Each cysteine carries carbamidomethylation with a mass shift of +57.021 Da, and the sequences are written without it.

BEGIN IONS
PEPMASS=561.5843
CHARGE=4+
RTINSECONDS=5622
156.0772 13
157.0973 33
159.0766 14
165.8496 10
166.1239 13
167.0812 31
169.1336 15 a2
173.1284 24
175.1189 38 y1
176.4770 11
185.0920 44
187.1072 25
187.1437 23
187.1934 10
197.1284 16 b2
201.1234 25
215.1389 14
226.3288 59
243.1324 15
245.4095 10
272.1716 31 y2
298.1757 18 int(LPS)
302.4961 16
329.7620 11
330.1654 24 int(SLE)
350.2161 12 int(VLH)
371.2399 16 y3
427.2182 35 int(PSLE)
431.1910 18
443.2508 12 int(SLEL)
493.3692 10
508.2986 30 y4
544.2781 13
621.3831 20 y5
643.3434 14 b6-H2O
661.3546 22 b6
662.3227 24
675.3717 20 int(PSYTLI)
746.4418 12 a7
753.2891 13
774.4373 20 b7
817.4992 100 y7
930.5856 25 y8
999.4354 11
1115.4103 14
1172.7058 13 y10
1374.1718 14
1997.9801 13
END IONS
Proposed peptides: {"VPSYTLILPSLELPVLHVPR": 0.99}
Mods: none | Formula: C107H175N25O27 | Precursor mass error: -0.4 ppm | Protein: Apolipoprotein B-100 (APOB, P04114) | Residues: 3292-3311 | Organism: Homo sapiens | Stretches of unproven order: V1-P2, S3-L6, L8-S10, L11-E12, P14-V15

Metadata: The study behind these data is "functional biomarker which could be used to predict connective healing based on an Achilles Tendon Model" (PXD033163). Sample source (organism): Homo sapiens. Sample details: material: Achilles tendon biopsy; clinical group: acute Achilles tendon rupture; method: C18 nanoLC, Q Exactive HF, data-dependent HCD. Enzyme: trypsin. Ion dissociation was performed by HCD.